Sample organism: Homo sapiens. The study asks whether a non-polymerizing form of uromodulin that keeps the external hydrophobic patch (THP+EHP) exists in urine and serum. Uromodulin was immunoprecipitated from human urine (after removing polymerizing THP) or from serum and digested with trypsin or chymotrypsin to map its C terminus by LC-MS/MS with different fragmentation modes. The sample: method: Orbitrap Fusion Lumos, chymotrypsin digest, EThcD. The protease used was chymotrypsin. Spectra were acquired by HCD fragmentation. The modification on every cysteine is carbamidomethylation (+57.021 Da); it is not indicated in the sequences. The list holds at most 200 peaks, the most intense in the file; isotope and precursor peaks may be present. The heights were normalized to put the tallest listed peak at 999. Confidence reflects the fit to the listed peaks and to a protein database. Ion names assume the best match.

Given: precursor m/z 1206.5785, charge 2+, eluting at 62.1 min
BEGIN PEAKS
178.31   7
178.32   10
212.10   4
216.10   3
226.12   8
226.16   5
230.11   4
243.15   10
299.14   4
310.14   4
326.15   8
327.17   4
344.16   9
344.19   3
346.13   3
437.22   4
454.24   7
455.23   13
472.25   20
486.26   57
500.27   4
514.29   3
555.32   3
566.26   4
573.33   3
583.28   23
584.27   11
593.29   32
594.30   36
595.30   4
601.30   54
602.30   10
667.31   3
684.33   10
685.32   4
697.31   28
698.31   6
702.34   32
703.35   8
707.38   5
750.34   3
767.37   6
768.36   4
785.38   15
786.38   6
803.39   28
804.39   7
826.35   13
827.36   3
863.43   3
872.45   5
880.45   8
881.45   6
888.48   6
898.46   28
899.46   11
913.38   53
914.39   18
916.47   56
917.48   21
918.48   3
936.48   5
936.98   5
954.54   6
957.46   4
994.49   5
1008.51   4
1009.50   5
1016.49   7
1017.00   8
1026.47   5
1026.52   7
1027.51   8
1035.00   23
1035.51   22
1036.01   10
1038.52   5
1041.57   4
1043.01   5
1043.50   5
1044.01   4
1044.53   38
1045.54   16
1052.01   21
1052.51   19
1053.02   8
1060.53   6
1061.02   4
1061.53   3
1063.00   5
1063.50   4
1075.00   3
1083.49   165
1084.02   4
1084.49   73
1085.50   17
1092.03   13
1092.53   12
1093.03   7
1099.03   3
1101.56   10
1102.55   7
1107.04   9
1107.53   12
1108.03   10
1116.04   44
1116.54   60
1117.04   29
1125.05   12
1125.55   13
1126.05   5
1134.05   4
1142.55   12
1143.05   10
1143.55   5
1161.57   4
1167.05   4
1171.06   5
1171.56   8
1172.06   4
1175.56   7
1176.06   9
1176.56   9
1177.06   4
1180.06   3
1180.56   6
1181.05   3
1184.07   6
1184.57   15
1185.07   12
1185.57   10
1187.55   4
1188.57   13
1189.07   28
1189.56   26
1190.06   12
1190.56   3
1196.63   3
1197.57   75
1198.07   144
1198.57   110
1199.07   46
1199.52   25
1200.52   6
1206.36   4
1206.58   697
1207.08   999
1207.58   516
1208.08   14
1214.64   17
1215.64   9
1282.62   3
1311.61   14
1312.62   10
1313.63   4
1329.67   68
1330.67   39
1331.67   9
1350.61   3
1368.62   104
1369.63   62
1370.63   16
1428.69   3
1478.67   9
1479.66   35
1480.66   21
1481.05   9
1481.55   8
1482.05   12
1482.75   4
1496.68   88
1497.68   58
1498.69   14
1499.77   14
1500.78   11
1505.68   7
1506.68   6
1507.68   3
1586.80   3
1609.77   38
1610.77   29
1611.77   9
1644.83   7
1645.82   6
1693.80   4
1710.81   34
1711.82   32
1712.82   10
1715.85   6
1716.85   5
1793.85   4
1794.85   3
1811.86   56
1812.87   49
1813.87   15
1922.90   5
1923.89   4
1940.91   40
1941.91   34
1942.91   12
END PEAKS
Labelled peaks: 310.14 -> y2 | 697.31 -> y5 | 826.35 -> y6 | 913.38 -> y7 | 1026.47 -> y8 | 1083.49 -> y9 | 1311.61 -> y11 | 1368.62 -> y12 | 1496.68 -> y13 | 1609.77 -> y14 | 1710.81 -> y15 | 1811.86 -> y16 | 1940.91 -> y17 | 1035.00 -> y18^2 | 1092.03 -> y19^2 | 1142.55 -> y20^2 | 1171.06 -> y21^2 | 230.11 -> b3 | 344.16 -> b4 | 472.25 -> b5 | 601.30 -> b6 | 702.34 -> b7 | 803.39 -> b8 | 916.47 -> b9 | 1044.53 -> b10 | 1101.56 -> b11 | 1214.64 -> b12 | 1329.67 -> b13 | 1499.77 -> b15 | 1586.80 -> b16 | 1715.85 -> b17 | 936.48 -> b18^2 | 1016.49 -> b19^2 | 1052.01 -> b20^2 | 1116.04 -> b21^2 | 1350.61 -> y12-H2O | 1478.67 -> y13-H2O | 1479.66 -> y13-NH3 | 1693.80 -> y15-NH3 | 1793.85 -> y16-H2O | 1922.90 -> y17-H2O | 1134.05 -> y20-NH3^2 | 212.10 -> b3-H2O | 326.15 -> b4-H2O | 454.24 -> b5-H2O | 455.23 -> b5-NH3 | 583.28 -> b6-H2O | 584.27 -> b6-NH3 | 684.33 -> b7-H2O | 685.32 -> b7-NH3 | 785.38 -> b8-H2O | 898.46 -> b9-H2O | 1026.52 -> b10-H2O | 1027.51 -> b10-NH3 | 1196.63 -> b12-H2O | 1482.75 -> b15-NH3 | 1043.01 -> b20-H2O^2 | 1107.04 -> b21-H2O^2 | 888.48 -> a9 | 1197.57 -> precursor-H2O^2 | 1198.07 -> precursor-NH3^2 | 1206.58 -> precursor^2 | 216.10 -> int. TN | 243.15 -> int. NK | 344.19 -> int. TNK | 602.30 -> b6 isotope | 698.31 -> y5 isotope | 703.35 -> b7 isotope | 786.38 -> b8-H2O isotope | 804.39 -> b8 isotope | 827.36 -> y6 isotope | 899.46 -> b9-H2O isotope | 914.39 -> y7 isotope | 917.48 -> b9 isotope | 918.48 -> b9 2nd isotope | 936.98 -> b18^2 isotope | 1017.00 -> b19^2 isotope | 1035.51 -> y18^2 isotope | 1036.01 -> y18^2 2nd isotope | 1043.50 -> b20-H2O^2 isotope | 1044.01 -> b20-H2O^2 2nd isotope | 1045.54 -> b10 isotope | 1052.51 -> b20^2 isotope | 1053.02 -> b20^2 2nd isotope | 1084.49 -> y9 isotope | 1085.50 -> y9 2nd isotope | 1092.53 -> y19^2 isotope | 1093.03 -> y19^2 2nd isotope | 1107.53 -> b21-H2O^2 isotope | 1108.03 -> b21-H2O^2 2nd isotope | 1116.54 -> b21^2 isotope | 1117.04 -> b21^2 2nd isotope | 1143.05 -> y20^2 isotope | 1143.55 -> y20^2 2nd isotope | 1171.56 -> y21^2 isotope | 1172.06 -> y21^2 2nd isotope | 1198.57 -> precursor-NH3^2 isotope | 1199.07 -> precursor-NH3^2 2nd isotope | 1207.08 -> precursor^2 isotope | 1207.58 -> precursor^2 2nd isotope | 1208.08 -> precursor^2 3rd isotope | 1215.64 -> b12 isotope | 1312.62 -> y11 isotope | 1313.63 -> y11 2nd isotope | 1330.67 -> b13 isotope | 1331.67 -> b13 2nd isotope | 1369.63 -> y12 isotope | 1370.63 -> y12 2nd isotope | 1480.66 -> y13-NH3 isotope | 1497.68 -> y13 isotope | 1498.69 -> y13 2nd isotope | 1500.78 -> b15 isotope | 1610.77 -> y14 isotope | 1611.77 -> y14 2nd isotope | 1711.82 -> y15 isotope | 1712.82 -> y15 2nd isotope | 1716.85 -> b17 isotope | 1794.85 -> y16-H2O isotope | 1812.87 -> y16 isotope | 1813.87 -> y16 2nd isotope | 1923.89 -> y17-H2O isotope | 1941.91 -> y17 isotope | 1942.91 -> y17 2nd isotope
Assignment: AGTNKETTIQGLDGLSERCAQY (0.99)
Precursor error: +1.6 ppm | Share of listed intensity explained: 89% | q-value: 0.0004 | Source protein: Fructose-bisphosphate aldolase B (ALDOB, P05062) | Location: 117-138 | Precursor neutral mass: 2411.142 Da